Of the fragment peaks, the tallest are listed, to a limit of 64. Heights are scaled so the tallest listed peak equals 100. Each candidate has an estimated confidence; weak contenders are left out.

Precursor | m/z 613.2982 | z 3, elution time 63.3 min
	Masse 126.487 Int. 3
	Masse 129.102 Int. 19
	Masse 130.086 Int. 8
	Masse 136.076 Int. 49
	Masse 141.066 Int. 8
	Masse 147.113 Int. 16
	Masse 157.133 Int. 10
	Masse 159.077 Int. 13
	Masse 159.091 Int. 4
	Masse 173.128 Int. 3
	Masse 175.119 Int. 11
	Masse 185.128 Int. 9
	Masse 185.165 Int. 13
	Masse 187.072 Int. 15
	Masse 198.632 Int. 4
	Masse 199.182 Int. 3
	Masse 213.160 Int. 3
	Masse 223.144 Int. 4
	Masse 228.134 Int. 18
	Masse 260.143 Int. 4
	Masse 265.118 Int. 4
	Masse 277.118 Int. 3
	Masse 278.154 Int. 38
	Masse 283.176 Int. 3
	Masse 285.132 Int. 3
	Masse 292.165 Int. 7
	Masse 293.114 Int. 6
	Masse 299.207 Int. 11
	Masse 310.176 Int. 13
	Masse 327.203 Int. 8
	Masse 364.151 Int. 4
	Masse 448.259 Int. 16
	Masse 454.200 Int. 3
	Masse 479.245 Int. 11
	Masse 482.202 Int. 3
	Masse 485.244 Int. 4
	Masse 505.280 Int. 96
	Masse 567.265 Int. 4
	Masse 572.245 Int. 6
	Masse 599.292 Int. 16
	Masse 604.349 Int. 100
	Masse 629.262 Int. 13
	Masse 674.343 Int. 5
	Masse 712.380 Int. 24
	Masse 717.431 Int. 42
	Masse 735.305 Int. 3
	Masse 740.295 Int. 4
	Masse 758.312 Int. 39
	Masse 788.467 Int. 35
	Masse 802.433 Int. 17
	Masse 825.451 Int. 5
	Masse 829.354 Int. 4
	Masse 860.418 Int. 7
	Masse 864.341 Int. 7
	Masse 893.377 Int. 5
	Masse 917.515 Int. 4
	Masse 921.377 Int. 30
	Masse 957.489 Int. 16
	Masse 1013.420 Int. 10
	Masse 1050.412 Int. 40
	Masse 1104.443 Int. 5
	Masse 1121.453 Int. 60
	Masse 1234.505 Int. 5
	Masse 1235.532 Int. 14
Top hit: GEASHFEYEALVGGIMK 99%
PTMs: none; Elemental formula: C82H124N20O26S; Backbone bonds with an ion: 12 of 16; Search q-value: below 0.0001; Taxon: Sordaria macrospora; Observed mass: 1836.873 Da; Order not fixed by the main ion series: G1-E2, A3-H5, G14-I15
Fragment ions: [(129.10, "y1-H2O"), (130.09, "y1-NH3"), (136.08, "imm Y"), (147.11, "y1"), (157.13, "int AL-CO"), (159.08, "a2"), (185.13, "int AL"), (185.17, "int LV-CO"), (187.07, "b2"), (213.16, "int LV"), (228.13, "int GGI"), (260.14, "y2-H2O"), (265.12, "int EY-CO"), (277.12, "int FE"), (278.15, "y2"), (285.13, "int HF"), (293.11, "int EY"), (327.20, "int LVGG"), (364.15, "int YEA"), (448.26, "y4"), (482.20, "b5"), (505.28, "y5"), (604.35, "y6"), (629.26, "b6"), (717.43, "y7"), (740.30, "b7-H2O"), (758.31, "b7"), (788.47, "y8"), (893.38, "a8"), (917.52, "y9"), (921.38, "b8"), (1050.41, "b9"), (1121.45, "b10")]

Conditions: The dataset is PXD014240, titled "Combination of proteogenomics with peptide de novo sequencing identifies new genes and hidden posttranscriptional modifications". Organism: Sordaria macrospora. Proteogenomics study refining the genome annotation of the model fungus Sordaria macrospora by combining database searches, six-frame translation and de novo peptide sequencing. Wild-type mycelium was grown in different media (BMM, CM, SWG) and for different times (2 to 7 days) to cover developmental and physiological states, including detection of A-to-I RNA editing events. Experimental condition: strain: R19027 (wild type); genotype: wild type; genome: PRJNA391581; material: mycelium; time: 7 days; medium: BMM liquid medium; method: trypsin digestion, pH 8. Digestion protease: trypsin.